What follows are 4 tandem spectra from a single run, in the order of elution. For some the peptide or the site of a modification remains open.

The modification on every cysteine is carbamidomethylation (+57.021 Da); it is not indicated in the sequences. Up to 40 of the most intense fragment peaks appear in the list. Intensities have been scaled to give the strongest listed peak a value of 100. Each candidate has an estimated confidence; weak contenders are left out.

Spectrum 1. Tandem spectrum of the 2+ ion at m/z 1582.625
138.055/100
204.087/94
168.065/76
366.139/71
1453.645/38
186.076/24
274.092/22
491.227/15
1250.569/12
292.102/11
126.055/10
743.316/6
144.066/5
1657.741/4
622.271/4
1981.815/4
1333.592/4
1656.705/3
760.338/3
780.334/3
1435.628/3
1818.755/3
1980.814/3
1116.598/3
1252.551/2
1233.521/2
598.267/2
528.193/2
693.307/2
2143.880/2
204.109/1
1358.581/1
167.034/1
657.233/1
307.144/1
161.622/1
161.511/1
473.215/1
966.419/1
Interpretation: LGN[Glycan:HexNAc4Hex5NeuAc1]WSAMPSCK, fairly confident, 90%
Cleavages seen: 6 of 10 | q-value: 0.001 | Protein: Beta-2-glycoprotein 1 (APOH, P02749)
Annotation: 138.055 is ox HexNAc fragment; 144.066 is ox HexNAc fragment; 168.065 is ox HexNAc-2H2O; 186.076 is ox HexNAc-H2O; 204.087 is ox HexNAc; 274.092 is ox NeuAc-H2O; 292.102 is ox NeuAc; 307.144 is y2+; 366.139 is ox HexHexNAc; 473.215 is y4-H2O+; 491.227 is y4+; 528.193 is ox Hex2HexNAc; 622.271 is y5+; 657.233 is ox HexHexNAcNeuAc; 693.307 is y6+; 743.316 is b7-NH3+; 760.338 is b7+; 780.334 is y7+; 966.419 is y8+; 1250.569 is Y0+; 1453.645 is Y1+; 1656.705 is Y2+; 1818.755 is Y3+; 1980.814 is Y4+; 1981.815 is Y4+ 13C

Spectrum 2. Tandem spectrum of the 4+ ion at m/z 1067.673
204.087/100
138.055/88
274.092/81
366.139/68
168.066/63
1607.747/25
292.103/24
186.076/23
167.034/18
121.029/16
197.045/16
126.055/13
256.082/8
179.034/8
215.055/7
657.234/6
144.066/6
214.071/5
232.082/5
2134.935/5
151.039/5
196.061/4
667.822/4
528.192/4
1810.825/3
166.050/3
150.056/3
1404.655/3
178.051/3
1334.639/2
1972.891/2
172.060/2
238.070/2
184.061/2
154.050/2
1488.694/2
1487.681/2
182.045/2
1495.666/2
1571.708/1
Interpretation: unknown

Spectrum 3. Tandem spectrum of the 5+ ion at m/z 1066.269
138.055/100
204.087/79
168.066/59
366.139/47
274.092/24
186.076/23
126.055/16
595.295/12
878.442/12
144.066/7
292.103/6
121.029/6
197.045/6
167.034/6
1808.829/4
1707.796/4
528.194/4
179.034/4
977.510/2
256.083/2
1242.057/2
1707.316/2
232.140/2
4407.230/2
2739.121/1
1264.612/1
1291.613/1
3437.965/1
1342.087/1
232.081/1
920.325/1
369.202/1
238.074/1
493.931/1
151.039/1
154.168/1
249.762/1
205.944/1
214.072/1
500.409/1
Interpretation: no confident match

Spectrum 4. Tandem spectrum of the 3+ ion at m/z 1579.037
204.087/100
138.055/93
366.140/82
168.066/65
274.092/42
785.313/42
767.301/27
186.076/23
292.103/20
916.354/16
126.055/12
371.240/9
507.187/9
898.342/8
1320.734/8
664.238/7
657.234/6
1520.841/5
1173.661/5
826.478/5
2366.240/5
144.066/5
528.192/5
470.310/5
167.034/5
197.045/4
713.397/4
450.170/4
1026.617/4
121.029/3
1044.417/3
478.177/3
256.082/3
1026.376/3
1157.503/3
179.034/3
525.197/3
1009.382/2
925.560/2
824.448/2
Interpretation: unidentified

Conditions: Taxon: Homo sapiens. Proteins were digested with trypsin. Data were collected with HCD fragmentation on Q Exactive HF.